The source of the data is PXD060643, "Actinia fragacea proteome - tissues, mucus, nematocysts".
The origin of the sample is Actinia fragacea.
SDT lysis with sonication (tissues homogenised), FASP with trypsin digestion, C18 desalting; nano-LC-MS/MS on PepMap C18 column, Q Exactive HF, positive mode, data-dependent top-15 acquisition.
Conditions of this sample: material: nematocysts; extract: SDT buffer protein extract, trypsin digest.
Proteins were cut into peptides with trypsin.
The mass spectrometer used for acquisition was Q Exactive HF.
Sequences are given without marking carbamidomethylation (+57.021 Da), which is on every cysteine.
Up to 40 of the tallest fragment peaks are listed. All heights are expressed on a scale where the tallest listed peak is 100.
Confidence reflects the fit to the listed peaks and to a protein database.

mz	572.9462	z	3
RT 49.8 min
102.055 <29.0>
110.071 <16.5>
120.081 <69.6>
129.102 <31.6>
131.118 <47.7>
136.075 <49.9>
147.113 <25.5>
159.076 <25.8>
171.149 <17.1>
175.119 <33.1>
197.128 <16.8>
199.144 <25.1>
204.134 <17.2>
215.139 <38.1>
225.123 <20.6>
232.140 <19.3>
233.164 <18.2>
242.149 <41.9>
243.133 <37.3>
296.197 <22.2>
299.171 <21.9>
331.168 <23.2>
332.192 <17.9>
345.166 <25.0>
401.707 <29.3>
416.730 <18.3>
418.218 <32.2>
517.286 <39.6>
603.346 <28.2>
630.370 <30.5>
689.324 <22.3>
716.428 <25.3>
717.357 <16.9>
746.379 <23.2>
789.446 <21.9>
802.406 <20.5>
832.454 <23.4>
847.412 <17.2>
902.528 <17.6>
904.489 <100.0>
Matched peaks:
147.113  y1 +K
717.357  y13^2
129.102  y1-H2O
159.076  a2
102.055  Imm-E
110.071  Imm-H
136.075  Imm-Y
Candidate: DAPTYGGHLMEDAIVK
Match confidence: 0.60
Not ruled out: something unlisted, 0.40